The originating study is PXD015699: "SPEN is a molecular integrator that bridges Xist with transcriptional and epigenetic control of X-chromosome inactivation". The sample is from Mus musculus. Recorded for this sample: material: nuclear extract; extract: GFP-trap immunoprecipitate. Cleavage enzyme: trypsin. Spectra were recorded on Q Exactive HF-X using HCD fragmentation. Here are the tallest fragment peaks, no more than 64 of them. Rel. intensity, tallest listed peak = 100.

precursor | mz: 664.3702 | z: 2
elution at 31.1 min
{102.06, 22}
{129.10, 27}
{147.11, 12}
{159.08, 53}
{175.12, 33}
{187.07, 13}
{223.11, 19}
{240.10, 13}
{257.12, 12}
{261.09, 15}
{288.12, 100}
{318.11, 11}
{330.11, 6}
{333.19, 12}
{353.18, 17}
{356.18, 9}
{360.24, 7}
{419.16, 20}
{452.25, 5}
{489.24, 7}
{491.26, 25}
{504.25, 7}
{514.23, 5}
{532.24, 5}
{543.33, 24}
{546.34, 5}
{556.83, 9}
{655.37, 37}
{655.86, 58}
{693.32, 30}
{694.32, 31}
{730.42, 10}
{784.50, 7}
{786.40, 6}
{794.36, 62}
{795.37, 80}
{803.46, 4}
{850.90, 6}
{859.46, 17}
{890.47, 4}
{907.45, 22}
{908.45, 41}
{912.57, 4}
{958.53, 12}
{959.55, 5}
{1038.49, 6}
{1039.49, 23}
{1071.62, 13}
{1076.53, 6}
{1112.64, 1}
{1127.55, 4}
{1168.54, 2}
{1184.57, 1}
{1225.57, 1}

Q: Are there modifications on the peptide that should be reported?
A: No reportable modification.

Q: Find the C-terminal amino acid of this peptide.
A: The residue is arginine (R).

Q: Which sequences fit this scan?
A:
1) QQLVEKLQGER, 99%

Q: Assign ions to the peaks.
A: 655.86 -> parent-NH3^2+ | 655.37 -> parent-H2O^2+ | 175.12 -> y1 | 102.06 -> immonium E | 859.46 -> y7 | 353.18 -> b3-NH3 | 240.10 -> b2-NH3 | 1071.62 -> y9 | 958.53 -> y8 | 257.12 -> b2 | 730.42 -> y6 | 489.24 -> y4 | 452.25 -> b4-NH3
Likely interfering peptide: TGEMLTSDSASAR, 2+, precursor 663.30. Ions: 159.08 -> b2 | 288.12 -> b3 | 333.19 -> y3 | 419.16 -> b4 | 491.26 -> y5 | 532.24 -> b5 | 693.32 -> y7 | 794.36 -> y8 | 907.45 -> y9 | 1038.49 -> y10